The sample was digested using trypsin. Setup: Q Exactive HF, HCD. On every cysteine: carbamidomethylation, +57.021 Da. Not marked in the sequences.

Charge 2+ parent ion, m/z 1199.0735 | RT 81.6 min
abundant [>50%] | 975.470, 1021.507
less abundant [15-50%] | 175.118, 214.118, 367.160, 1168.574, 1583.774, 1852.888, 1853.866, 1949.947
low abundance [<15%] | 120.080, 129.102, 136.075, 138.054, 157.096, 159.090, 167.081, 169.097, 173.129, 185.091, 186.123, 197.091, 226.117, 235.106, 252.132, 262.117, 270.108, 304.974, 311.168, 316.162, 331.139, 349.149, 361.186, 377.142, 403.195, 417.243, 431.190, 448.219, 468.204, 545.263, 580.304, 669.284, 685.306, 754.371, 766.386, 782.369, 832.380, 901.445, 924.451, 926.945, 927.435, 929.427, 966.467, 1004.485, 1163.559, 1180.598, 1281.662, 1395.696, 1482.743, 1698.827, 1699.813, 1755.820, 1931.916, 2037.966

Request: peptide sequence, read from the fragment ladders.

The precursor ion (m/z 1199.0735, charge 2+) has a neutral mass of 2396.132 Da.

With water plus a proton (19.018) as the starting point, the y ladder from the C-terminus reads:
y1 175.118: +156.100 = R
y3 417.243: +242.125 = a gap, perhaps E + L/I, or K + N
y4 580.304: +163.061 = Y
y5 766.386: +186.082 = W
y7 924.451: +158.065 = a gap, perhaps A + S, or G + T
y8 1021.507: +97.056 = P
y9 1168.574: +147.067 = F
y10 1281.662: +113.088 = L/I
y11 1395.696: +114.034 = N
y12 1482.743: +87.047 = S
y13 1583.774: +101.031 = T
y15 1755.820: +172.046 = a gap, perhaps D + G
y16 1852.888: +97.068 = P
y17 1949.947: +97.059 = P
From the final y ion to the whole peptide (MH+): 447.19 = a gap that this step does not resolve

The b series is read from the N-terminus and starts from a proton (1.007):
b2 214.118: +213.111 = a gap, perhaps G + R, or N + V
b3 361.186: +147.068 = F
b4 448.219: +87.033 = S
b5 545.263: +97.044 = P

These steps get as far as [gap 213.111]FSPP[gap 172.046]TSNLFP[gap 158.065]WY[gap 242.125]R, leaving the gaps open. L stands for leucine or isoleucine, which have the same mass.

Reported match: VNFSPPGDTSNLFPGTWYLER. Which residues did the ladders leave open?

The gap of 213.111 is VN, calculated 213.111.
The gap of 172.046 is GD, calculated 172.048.
The gap of 158.065 is GT, calculated 158.069.
The gap of 242.125 is LE, calculated 242.127.
Its calculated mass is 2396.144 Da, and the precursor gives 2396.132.

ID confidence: 0.99
Assigned peaks:
175.118 → y1
417.243 → y3
580.304 → y4
766.386 → y5
924.451 → y7
1021.507 → y8
1168.574 → y9
1281.662 → y10
1395.696 → y11
1482.743 → y12
1583.774 → y13
1698.827 → y14
1755.820 → y15
1852.888 → y16
926.945 → y16++
1949.947 → y17
975.470 → y17++
214.118 → b2
361.186 → b3
448.219 → b4
545.263 → b5
1004.485 → y8-NH3
1931.916 → y17-H2O
966.467 → y17-H2O++
197.091 → b2-NH3
431.190 → b4-NH3
186.123 → a2
157.096 → internal-SP-CO
167.081 → internal-SP-H2O
185.091 → internal-SP
235.106 → internal-FS
252.132 → internal-PPG
262.117 → internal-NF
270.108 → internal-PGD
331.139 → internal-NFS-H2O
349.149 → internal-NFS
367.160 → internal-PPGD
403.195 → internal-FPGT
468.204 → internal-PPGDT
120.080 → imm. F
136.075 → imm. Y
159.090 → imm. W